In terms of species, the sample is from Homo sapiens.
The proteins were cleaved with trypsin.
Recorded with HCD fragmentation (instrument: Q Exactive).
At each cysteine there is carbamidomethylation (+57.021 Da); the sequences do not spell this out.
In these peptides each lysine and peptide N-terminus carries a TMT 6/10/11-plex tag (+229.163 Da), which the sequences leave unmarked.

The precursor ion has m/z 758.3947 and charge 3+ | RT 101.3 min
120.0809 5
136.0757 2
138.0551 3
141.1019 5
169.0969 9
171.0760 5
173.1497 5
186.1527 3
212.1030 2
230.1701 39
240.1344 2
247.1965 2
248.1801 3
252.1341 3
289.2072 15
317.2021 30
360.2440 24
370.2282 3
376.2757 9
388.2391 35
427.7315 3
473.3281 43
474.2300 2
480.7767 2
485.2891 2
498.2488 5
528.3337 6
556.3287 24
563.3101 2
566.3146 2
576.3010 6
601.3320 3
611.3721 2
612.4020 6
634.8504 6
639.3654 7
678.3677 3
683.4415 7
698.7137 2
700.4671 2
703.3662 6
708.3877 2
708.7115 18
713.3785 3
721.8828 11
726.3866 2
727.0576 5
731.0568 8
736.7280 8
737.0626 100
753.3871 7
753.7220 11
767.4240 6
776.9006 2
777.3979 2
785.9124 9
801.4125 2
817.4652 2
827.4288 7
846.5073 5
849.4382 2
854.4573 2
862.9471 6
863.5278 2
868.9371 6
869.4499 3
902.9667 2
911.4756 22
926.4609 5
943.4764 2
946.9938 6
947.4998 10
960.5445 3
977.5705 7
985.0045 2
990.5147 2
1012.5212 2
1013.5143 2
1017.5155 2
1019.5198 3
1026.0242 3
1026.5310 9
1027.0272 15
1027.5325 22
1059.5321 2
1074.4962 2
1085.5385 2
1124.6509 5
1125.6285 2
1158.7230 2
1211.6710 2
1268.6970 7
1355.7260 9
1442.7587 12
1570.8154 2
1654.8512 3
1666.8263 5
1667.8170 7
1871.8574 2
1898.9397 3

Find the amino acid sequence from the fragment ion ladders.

The precursor ion (m/z 758.3947, charge 3+) has a neutral mass of 2272.162 Da.

Here is the y series, read from the C-terminus and starting from water plus a proton (19.018):
y1 376.2757: +357.2579 = K(+229.16)
y2 473.3281: +97.0524 = P
y4 700.4671: +227.1390 = a gap that fits A + R, or L/I + N, or Q + V (order open)
y5 863.5278: +163.0607 = Y
y6 977.5705: +114.0427 = N
y7 1124.6509: +147.0804 = F
y8 1211.6710: +87.0201 = S
y9 1268.6970: +57.0260 = G
y10 1355.7260: +87.0290 = S
y11 1442.7587: +87.0327 = S
y12 1570.8154: +128.0567 = Q
Step from the final y ion to the whole peptide (MH+): 702.35 = a gap of unknown composition

The b ladder begins at 1.007 (a proton) and is read from the N-terminus:
b1 317.2021: +316.1948 = S with the terminal +229.16
b2 388.2391: +71.0370 = A
b3 485.2891: +97.0500 = P
b4 556.3287: +71.0396 = A
b5 703.3662: +147.0375 = M(+15.99)

These steps get as far as SAPAM(+15.99)QSSGSFNY<227.1390>PK, leaving the gaps open.

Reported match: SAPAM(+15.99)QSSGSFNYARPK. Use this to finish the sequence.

227.1390 Da is AR, whose residues add up to 227.138.
Calculated mass 2272.168 Da; observed 2272.162 Da.

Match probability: 99%
Peaks accounted for: imm(F) at 120.0809; imm(Y) at 136.0757; int AP-CO at 141.1019; int AP at 169.0969; whole tag at 230.1701; int APA at 240.1344; a1+ at 289.2072; b1+ at 317.2021; a2+ at 360.2440; b2-H2O+ at 370.2282; y1+ at 376.2757; b2+ at 388.2391; y2+ at 473.3281; y6-NH3++ at 480.7767; b3+ at 485.2891; a4+ at 528.3337; b4+ at 556.3287; y3-NH3+ at 612.4020; y9++ at 634.8504; b5-CH4SO+ at 639.3654; y10++ at 678.3677; y4-NH3+ at 683.4415; y4+ at 700.4671; b5+ at 703.3662; y11++ at 721.8828; precursor-CH4SO+++ at 737.0626; b6-CH4SO+ at 767.4240; y12-H2O++ at 776.9006; y12-NH3++ at 777.3979; y12++ at 785.9124; y5-NH3+ at 846.5073; b7-CH4SO+ at 854.4573; y5+ at 863.5278; y15-CH4SO++ at 911.4756; y15++ at 943.4764; y6-NH3+ at 960.5445; y6+ at 977.5705; b10-CH4SO+ at 1085.5385; y7+ at 1124.6509; y8+ at 1211.6710; y9+ at 1268.6970; y10+ at 1355.7260; y11+ at 1442.7587; y12+ at 1570.8154